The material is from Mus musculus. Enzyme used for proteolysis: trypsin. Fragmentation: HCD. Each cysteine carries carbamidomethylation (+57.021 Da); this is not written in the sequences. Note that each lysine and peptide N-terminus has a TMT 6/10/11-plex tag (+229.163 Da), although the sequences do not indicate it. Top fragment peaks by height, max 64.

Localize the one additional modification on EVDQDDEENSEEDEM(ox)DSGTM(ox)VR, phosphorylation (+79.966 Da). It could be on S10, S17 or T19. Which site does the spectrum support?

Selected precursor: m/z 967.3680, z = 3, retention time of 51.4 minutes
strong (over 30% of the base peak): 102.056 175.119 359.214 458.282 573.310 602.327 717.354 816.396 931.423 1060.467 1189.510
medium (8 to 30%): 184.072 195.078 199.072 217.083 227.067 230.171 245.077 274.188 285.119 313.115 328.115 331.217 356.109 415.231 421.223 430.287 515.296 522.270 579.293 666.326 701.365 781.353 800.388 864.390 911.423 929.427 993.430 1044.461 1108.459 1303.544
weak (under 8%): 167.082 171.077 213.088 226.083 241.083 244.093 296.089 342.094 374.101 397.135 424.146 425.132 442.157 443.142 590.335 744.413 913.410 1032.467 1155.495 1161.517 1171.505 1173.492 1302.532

y6 at 666.326 and y7 at 781.353 can be matched with the modification on S10, but not with it on S17. y5 at 579.293, y6 at 666.326 and y7 at 781.353 can be matched with the modification on S10, but not with it on T19. It sits on S10: EVDQDDEENS(ph)EEDEM(ox)DSGTM(ox)VR.

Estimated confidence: 98%
Annotated peaks: 175.12 y1; 274.19 y2; 421.22 y3; 522.27 y4; 579.29 y5; 666.33 y6; 781.35 y7; 359.21 b1; 458.28 b2; 573.31 b3; 701.37 b4; 816.40 b5; 931.42 b6; 1060.47 b7; 1189.51 b8; 1303.54 b9; 515.30 y5-64; 602.33 y6-64; 717.35 y7-64; 864.39 y8-64; 993.43 y9-64; 1108.46 y10-64; 913.41 b6-18; 1171.51 b8-18; 331.22 a1; 430.29 a2; 1032.47 a7; 1161.52 a8; 217.08 internal DE-28; 227.07 internal DE-18; 244.09 internal DQ; 245.08 internal DE; 102.06 immonium E; 230.17 whole tag